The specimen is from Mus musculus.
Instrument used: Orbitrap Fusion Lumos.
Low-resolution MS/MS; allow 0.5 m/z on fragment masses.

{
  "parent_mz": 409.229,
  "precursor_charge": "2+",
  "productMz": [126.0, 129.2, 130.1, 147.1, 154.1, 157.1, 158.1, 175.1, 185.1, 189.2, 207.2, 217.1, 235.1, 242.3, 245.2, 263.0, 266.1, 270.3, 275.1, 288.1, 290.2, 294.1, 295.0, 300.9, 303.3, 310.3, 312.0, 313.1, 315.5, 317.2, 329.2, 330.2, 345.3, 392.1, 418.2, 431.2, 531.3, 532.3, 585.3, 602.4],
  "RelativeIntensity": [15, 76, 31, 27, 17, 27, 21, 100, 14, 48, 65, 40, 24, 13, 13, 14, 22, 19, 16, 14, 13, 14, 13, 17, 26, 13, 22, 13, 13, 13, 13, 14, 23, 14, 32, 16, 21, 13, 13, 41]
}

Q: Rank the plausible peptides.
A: GASLGSK(ac)R
Est. probability: 0.90
Other contenders: QSEIGKR 0.05

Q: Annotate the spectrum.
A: 175.1 = y1 | 345.3 = y2 | 245.2 = y4(2+) | 602.4 = y5 | 129.2 = b2 | 329.2 = b4 | 157.1 = y1-H2O

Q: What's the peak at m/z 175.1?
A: m/z: 175.1 | Ion: y1 | Description: the last residue (R), charge 1+